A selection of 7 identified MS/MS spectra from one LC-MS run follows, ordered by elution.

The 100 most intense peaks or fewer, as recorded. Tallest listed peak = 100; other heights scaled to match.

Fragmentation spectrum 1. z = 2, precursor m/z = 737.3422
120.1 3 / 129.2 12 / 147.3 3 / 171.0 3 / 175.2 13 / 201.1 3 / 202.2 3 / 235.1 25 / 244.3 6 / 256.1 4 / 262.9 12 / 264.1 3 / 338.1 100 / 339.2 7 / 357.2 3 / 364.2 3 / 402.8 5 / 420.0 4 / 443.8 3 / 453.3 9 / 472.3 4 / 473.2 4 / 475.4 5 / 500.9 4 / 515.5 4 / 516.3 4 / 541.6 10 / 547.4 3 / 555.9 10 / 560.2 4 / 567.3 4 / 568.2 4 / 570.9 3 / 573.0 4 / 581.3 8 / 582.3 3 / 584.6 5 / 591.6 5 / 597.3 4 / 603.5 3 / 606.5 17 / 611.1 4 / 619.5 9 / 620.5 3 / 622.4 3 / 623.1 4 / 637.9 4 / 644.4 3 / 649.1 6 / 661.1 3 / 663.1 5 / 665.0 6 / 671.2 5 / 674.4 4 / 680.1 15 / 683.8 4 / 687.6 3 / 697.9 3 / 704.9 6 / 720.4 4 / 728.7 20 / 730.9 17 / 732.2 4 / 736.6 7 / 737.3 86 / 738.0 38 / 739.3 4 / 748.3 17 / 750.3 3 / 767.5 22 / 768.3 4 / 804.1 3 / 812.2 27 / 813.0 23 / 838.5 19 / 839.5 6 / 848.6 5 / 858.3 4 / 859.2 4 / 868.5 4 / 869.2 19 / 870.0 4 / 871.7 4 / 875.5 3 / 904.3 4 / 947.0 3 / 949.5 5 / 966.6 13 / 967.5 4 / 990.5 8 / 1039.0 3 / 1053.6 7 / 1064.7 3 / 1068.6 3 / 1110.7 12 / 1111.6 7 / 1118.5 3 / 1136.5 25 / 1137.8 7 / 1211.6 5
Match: DFTGSQAWKDYR
Probability correct: 0.99
Calculated mass: 1472.6684 Da | Precursor error: +1.0 ppm
Marked peaks:
175.2	y1
338.1	y2
453.3	y3
581.3	y4
767.5	y5
838.5	y6
966.6	y7
1053.6	y8
1110.7	y9
555.9	y9++
1211.6	y10
606.5	y10++
680.1	y11++
262.9	b2
364.2	b3
1136.5	b10
949.5	y7-NH3
875.5	b8-H2O
1118.5	b10-H2O
235.1	a2
728.7	precursor-H2O++
120.1	F immonium
582.3	y4 isotope
768.3	y5 isotope
839.5	y6 isotope
967.5	y7 isotope
1111.6	y9 isotope

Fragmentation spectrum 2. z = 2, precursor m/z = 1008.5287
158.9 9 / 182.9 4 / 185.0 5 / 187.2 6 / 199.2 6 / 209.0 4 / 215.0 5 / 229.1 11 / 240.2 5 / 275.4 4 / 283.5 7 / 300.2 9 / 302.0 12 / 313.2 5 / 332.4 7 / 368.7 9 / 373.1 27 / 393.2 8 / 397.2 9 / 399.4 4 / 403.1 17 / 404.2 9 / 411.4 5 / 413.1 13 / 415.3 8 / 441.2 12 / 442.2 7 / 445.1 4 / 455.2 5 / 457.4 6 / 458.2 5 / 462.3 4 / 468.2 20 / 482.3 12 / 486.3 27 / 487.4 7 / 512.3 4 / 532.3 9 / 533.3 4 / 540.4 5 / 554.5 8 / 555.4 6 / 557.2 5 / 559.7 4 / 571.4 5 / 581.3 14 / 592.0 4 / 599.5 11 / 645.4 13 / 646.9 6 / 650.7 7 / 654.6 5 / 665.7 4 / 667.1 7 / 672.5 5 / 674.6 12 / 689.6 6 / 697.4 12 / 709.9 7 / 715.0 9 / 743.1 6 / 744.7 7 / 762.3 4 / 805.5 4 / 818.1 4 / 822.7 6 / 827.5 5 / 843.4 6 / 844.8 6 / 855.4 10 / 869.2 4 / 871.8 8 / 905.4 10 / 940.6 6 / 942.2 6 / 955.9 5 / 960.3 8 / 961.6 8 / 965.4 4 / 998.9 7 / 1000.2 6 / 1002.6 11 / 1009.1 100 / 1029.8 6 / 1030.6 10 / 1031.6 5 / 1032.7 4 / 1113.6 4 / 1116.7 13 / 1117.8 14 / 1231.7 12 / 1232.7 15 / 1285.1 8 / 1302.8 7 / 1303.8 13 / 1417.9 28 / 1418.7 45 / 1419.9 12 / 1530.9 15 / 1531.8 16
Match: ASVDLIDADSGEVVLEAGKK
Probability correct: 0.99
Calculated mass: 2015.0423 Da | Precursor error: +0.3 ppm | Protein's organism: Methylorubrum extorquens
Marked peaks:
332.4	y3
403.1	y4
532.3	y5
645.4	y6
843.4	y8
1116.7	y11
1231.7	y12
1302.8	y13
1417.9	y14
1530.9	y15
822.7	y16++
373.1	b4
486.3	b5
599.5	b6
240.2	b3-H2O
468.2	b5-H2O
581.3	b6-H2O
571.4	a6
487.4	b5 isotope
533.3	y5 isotope
1531.8	y15 isotope

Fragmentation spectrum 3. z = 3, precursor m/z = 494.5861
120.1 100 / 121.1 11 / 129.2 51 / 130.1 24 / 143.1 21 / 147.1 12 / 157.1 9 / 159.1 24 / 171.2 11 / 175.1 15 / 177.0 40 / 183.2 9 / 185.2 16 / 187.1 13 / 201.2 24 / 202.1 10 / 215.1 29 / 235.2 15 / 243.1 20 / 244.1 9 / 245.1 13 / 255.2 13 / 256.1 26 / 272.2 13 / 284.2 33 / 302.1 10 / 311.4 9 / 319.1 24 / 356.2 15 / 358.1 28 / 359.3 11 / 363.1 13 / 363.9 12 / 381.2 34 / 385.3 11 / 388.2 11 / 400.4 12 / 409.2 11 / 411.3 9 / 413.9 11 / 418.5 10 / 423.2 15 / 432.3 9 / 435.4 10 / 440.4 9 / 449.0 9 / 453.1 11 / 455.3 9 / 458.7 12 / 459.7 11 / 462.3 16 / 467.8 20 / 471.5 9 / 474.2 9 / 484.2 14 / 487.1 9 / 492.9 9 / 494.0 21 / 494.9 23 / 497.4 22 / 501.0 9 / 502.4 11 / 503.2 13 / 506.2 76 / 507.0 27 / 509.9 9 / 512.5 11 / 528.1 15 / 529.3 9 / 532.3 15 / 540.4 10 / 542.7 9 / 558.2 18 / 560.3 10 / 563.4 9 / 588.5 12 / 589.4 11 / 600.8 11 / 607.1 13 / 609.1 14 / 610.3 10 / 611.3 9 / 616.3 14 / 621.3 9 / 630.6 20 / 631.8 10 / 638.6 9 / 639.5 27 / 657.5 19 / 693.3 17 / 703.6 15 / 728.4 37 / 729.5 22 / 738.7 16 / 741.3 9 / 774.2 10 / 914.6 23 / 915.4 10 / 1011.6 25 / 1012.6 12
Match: IEDLPWAEFPHK
Probability correct: 0.99
Calculated mass: 1480.7351 Da | Precursor error: +0.9 ppm
Marked peaks:
147.1	y1
284.2	y2
381.2	y3
528.1	y4
657.5	y5
728.4	y6
914.6	y7
1011.6	y8
506.2	y8++
243.1	b2
358.1	b3
129.2	y1-H2O
215.1	a2
120.1	F immonium
159.1	W immonium
729.5	y6 isotope
915.4	y7 isotope
1012.6	y8 isotope

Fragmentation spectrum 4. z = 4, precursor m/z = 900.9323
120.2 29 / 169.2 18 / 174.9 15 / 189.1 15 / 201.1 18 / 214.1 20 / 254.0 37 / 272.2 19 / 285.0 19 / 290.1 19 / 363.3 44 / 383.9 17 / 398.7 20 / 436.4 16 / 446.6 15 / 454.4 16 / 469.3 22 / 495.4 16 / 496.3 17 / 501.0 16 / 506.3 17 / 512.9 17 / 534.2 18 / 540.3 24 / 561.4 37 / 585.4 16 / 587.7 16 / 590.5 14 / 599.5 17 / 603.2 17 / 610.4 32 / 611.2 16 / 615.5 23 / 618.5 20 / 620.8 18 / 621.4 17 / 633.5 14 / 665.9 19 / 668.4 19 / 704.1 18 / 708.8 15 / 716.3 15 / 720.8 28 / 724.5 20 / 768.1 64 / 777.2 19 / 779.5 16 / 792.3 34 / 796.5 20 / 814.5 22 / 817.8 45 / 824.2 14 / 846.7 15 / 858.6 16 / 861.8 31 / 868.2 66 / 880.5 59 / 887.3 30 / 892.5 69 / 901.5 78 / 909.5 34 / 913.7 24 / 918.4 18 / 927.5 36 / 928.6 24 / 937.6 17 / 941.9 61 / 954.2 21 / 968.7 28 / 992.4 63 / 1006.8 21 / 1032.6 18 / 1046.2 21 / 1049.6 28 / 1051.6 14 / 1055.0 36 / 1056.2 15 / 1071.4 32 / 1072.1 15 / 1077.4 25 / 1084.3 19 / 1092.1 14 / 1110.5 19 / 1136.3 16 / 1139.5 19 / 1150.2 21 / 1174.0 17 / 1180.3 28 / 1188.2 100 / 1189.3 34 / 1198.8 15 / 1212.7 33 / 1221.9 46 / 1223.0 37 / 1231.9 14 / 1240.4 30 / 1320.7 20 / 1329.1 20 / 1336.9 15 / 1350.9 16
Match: MGEPNLTALPVSSYSATFTVSPEGDGSKVEWMGR
Probability correct: 0.90
Calculated mass: 3599.6912 Da | Precursor error: +2.5 ppm
Marked peaks:
363.3	y3
1049.6	y9
1221.9	y11
1350.9	y12
724.5	y13++
768.1	y14++
868.2	y16++
941.9	y17++
1071.4	y20++
892.5	y25+++
189.1	b2
814.5	b8
927.5	b9
796.5	b8-H2O
909.5	b9-H2O
992.4	y8 or y18++
120.2	F immonium
928.6	b9 isotope
1223.0	y11 isotope

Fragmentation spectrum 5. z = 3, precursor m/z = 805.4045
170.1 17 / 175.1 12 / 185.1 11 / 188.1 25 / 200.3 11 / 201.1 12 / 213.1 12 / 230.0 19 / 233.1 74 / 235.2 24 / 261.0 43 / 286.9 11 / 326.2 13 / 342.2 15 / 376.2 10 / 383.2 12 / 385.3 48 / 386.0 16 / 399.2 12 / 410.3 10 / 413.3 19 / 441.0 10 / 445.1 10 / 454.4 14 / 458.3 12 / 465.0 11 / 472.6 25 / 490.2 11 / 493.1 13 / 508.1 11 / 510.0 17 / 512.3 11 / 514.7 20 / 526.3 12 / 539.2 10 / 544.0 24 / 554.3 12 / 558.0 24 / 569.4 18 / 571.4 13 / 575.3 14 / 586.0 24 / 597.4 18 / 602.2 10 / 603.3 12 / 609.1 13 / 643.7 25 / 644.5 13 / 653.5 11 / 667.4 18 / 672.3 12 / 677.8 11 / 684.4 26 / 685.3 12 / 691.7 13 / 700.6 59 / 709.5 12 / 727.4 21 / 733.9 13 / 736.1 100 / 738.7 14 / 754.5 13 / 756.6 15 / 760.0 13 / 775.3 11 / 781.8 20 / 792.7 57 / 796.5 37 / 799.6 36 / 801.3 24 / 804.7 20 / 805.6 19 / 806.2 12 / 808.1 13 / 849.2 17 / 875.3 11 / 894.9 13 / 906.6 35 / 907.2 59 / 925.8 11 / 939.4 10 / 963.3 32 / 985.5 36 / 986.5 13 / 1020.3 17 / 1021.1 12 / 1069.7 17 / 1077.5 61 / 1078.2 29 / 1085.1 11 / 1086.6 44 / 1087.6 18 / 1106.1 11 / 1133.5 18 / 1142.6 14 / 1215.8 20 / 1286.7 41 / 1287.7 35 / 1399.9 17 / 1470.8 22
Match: MEDNLDLIALAETWDNGKPIR
Probability correct: 0.99
Calculated mass: 2413.1948 Da | Precursor error: -1.3 ppm | Protein's organism: Methylorubrum extorquens
Marked peaks:
175.1	y1
385.3	y3
684.4	y6
985.5	y8
1086.6	y9
544.0	y9++
1215.8	y10
1286.7	y11
1399.9	y12
700.6	y12++
1470.8	y13
736.1	y13++
792.7	y14++
849.2	y15++
906.6	y16++
963.3	y17++
1020.3	y18++
1077.5	y19++
1142.6	y20++
261.0	b2
490.2	b4
603.3	b5
667.4	y6-NH3
233.1	a2
685.3	y6 isotope
986.5	y8 isotope
1087.6	y9 isotope
1287.7	y11 isotope

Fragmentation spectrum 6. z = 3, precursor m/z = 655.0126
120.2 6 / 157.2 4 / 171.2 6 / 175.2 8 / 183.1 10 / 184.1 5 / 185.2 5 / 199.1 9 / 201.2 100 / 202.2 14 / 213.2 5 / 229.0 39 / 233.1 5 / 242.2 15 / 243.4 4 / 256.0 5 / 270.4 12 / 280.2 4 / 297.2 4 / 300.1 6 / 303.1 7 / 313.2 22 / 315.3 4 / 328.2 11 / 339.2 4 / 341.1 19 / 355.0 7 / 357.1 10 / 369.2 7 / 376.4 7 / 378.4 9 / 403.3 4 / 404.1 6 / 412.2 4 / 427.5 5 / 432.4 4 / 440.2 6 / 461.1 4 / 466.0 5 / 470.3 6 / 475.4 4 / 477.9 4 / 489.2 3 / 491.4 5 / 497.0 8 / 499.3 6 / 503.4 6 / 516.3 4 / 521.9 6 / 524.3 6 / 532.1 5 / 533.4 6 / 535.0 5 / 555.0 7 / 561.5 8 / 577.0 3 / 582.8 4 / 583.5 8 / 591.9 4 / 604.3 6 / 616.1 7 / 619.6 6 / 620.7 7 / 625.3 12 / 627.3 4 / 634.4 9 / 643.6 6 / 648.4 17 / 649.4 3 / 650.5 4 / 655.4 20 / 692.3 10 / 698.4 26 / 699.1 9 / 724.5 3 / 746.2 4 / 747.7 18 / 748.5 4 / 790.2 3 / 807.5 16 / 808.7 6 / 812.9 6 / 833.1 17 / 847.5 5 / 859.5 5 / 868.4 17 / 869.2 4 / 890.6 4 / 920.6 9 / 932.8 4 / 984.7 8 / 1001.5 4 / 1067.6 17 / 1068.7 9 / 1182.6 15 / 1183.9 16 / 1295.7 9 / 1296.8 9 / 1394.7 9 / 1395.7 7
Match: DLAGLVVIDFIDMEEKR
Probability correct: 0.99
Calculated mass: 1962.0132 Da | Precursor error: +1.4 ppm | Protein's organism: Methylorubrum extorquens
Marked peaks:
175.2	y1
303.1	y2
432.4	y3
561.5	y4
692.3	y5
807.5	y6
920.6	y7
1067.6	y8
1182.6	y9
591.9	y9++
1295.7	y10
648.4	y10++
1394.7	y11
747.7	y12++
868.4	y15++
229.0	b2
300.1	b3
357.1	b4
470.3	b5
339.2	b4-H2O
201.2	a2
120.2	F immonium
808.7	y6 isotope
1068.7	y8 isotope
1395.7	y11 isotope

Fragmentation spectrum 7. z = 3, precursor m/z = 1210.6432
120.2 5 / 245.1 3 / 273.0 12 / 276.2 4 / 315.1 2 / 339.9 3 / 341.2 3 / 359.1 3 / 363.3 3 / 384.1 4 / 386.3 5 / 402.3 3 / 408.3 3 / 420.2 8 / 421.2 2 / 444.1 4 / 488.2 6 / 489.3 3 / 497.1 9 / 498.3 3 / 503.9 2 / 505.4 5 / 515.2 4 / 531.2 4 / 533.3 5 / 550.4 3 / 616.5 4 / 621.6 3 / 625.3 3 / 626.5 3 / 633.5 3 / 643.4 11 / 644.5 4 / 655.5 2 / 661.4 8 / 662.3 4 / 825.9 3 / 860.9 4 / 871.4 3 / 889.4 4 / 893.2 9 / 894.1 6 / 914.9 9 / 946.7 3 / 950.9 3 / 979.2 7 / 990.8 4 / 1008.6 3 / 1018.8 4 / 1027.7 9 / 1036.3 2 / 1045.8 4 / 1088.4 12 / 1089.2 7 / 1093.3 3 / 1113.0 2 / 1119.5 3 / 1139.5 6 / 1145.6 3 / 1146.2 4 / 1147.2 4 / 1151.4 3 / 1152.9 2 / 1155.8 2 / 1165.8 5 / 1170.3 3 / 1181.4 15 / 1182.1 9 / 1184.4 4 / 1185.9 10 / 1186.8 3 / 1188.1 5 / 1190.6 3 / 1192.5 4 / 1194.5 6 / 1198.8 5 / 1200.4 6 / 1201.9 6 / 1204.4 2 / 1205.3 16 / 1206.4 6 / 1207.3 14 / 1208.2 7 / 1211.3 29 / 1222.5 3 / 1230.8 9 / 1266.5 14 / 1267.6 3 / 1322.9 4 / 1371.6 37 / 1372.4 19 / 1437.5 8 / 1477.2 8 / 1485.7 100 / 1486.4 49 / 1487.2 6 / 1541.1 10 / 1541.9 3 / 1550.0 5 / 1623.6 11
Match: IGSGAFQPMPIAVADFAGDASLGTLVASVITNNLRR
Probability correct: 0.90
Calculated mass: 3628.9036 Da | Precursor error: +1.2 ppm | Protein's organism: Methylorubrum extorquens
Marked peaks:
893.2	y17++
979.2	y19++
1088.4	y21++
1145.6	y22++
1181.4	y23++
1230.8	y24++
1266.5	y25++
1371.6	y27++
1485.7	y29++
315.1	b4
386.3	b5
533.3	b6
661.4	b7
889.4	b9
1541.1	y30-NH3++
515.2	b6-H2O
643.4	b7-H2O
871.4	b9-H2O
1185.9	b25-H2O++
1027.7	y30-H2O+++ or y30-NH3+++
120.2	F immonium
644.5	b7-H2O isotope
662.3	b7 isotope

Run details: The specimen is from Methylorubrum extorquens PA1. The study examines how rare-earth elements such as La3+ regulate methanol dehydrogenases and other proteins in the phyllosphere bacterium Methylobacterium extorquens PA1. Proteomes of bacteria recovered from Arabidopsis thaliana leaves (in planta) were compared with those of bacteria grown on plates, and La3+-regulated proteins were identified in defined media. Peptides were generated by digestion with trypsin. The fragmentation method was HCD, and the measurements were made on Orbitrap Fusion. Low-resolution MS/MS; allow 0.5 m/z on fragment masses.